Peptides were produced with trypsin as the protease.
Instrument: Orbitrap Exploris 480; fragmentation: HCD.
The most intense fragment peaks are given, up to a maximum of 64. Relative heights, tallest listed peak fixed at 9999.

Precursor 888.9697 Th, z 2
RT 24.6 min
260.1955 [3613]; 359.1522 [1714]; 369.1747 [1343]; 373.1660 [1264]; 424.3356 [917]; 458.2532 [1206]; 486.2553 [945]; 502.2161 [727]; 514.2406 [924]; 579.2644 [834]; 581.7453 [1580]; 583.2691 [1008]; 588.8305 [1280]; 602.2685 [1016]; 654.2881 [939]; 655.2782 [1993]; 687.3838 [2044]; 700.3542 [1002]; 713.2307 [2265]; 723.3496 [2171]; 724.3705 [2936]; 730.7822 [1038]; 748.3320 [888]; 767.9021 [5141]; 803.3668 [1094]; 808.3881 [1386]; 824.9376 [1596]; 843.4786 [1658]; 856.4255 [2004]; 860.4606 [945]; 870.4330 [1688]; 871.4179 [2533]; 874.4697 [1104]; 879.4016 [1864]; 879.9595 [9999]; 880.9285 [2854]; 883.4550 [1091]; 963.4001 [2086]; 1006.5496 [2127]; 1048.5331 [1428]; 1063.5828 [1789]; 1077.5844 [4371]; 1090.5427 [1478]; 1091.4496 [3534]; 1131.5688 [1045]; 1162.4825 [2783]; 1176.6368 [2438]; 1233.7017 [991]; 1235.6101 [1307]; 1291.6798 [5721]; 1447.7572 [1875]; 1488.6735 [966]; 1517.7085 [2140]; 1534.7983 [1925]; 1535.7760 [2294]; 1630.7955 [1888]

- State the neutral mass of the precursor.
  1775.925 Da, calculated as (m/z − 1.00728) × 2.

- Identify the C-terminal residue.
  That is lysine (K).

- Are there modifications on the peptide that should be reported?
  Yes, as follows: carbamidomethylation on C12.

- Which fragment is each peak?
  260.1955 = y2; 359.1522 = internal-SGVD; 369.1747 = b4-18; 486.2553 = b5; 583.2691 = b6-18; 588.8305 = y10^2; 687.3838 = y6; 700.3542 = b7; 767.9021 = y14^2; 843.4786 = y7; 879.9595 = p-18^2; 1006.5496 = y8; 1077.5844 = y9; 1090.5427 = b10; 1176.6368 = y10; 1291.6798 = y11; 1447.7572 = y13; 1534.7983 = y14; 1630.7955 = b15

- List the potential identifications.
  ELSGVDVAYRPC[+57.0215]GILK
ID confidence: 99%
Not ruled out: -

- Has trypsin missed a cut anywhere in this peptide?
  It has none.

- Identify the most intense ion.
  mz=879.9595; ion=p-18^2; description=the whole peptide after loss of water

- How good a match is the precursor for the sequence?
  The error is +0.5 ppm, given a calculated m/z of 888.9693.